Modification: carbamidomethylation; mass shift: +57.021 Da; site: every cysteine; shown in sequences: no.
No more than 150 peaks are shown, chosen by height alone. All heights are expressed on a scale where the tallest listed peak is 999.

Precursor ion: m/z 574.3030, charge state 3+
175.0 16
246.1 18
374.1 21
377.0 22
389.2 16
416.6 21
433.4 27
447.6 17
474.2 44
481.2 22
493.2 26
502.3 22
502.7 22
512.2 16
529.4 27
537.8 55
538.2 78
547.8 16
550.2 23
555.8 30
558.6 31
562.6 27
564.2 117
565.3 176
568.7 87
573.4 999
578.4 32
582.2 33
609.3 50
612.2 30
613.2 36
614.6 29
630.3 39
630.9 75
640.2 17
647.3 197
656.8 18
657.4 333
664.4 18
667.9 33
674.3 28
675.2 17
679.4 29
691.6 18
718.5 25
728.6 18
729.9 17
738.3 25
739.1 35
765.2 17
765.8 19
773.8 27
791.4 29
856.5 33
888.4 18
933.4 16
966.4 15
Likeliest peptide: TKENLQAAFAGESQAR 99%
Modified residues: none | Elemental formula: C72H117N23O26 | Error: +19.2 ppm | Explained intensity: 18% | Residues whose order the peaks leave open: T1-A8, G11-E12
What each peak is:
175.0 → y1
246.1 → y2
374.1 → y3
647.3 → y6
718.5 → y7
433.4 → y8²⁺
856.5 → b8
502.3 → b9²⁺
538.2 → b10²⁺
630.9 → b12²⁺
674.3 → b13²⁺
773.8 → b15²⁺
630.3 → y6-NH3

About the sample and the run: The specimen is from Desulfococcus multivorans DSM 2059. Recorded for this sample: strain: 1be1 (DSM 2059); material: cells; extract: whole-cell lysate, tryptic digest (soluble proteins, shotgun). The protein sample was treated with trypsin for digestion. The instrument was Bruker Daltonics amaZon series. Fragment masses are of low resolution, good to about 0.5 m/z.